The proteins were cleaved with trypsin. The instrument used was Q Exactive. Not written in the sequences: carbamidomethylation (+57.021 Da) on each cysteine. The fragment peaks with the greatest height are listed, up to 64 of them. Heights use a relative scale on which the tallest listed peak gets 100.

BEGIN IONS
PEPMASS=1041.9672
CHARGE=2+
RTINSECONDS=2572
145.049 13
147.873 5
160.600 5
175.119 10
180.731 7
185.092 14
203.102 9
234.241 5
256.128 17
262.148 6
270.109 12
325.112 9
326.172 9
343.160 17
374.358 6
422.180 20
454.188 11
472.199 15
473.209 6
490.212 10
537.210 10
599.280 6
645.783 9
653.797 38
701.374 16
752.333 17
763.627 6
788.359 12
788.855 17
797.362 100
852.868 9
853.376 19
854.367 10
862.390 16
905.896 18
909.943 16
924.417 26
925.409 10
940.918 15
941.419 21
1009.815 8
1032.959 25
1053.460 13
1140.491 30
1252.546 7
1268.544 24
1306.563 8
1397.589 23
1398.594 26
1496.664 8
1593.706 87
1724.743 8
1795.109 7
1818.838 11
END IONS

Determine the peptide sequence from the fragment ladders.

The precursor's neutral mass is 2081.920 Da, given m/z 1041.9672 and charge 2+.

The y-ion series, read from the C-terminus, with a start of 19.018 (water plus a proton):
y1 175.119: +156.101 = R
y2 262.148: +87.029 = S
y3 422.180: +160.032 = C(+57.02)
y4 537.210: +115.030 = D
y6 752.333: +215.123 = a gap consistent with K + S
y7 853.376: +101.043 = T
y8 924.417: +71.041 = A
y9 1053.460: +129.043 = E
y10 1140.491: +87.031 = S
y11 1268.544: +128.053 = Q
y12 1397.589: +129.045 = E
y13 1496.664: +99.075 = V
y14 1593.706: +97.042 = P
From the final y ion to the whole peptide (MH+): 489.22 = a stretch that the mass alone does not identify

Series: b; read from: N-terminus; start: a proton (1.007):
b2 203.102: +202.095 = a gap consistent with A + M, or T + T
b? 490.212: +287.110 = a gap consistent with T + W

Together the steps give [202.095 Da][287.110 Da]PVEQSEAT[215.123 Da]DCSR, with each open stretch written as its mass.

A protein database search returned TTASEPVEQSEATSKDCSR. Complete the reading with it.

202.095 = TT (calculated 202.095)
287.110 = ASE (calculated 287.112)
215.123 = SK (calculated 215.127)
The peptide's calculated mass is 2081.917 Da.

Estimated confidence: very high, 99%
Explained peaks:
175.119 → y1
262.148 → y2
422.180 → y3
537.210 → y4
752.333 → y6
853.376 → y7
924.417 → y8
1053.460 → y9
1140.491 → y10
1268.544 → y11
1397.589 → y12
1496.664 → y13
1593.706 → y14
797.362 → y14^2
940.918 → y17^2
203.102 → b2
490.212 → b5
788.359 → y14-H2O^2
788.855 → y14-NH3^2
852.868 → y15-H2O^2
185.092 → b2-H2O
256.128 → b3-H2O
343.160 → b4-H2O
472.199 → b5-H2O
1032.959 → precursor-H2O^2
326.172 → int. EPV
941.419 → y17^2+i
1398.594 → y12+i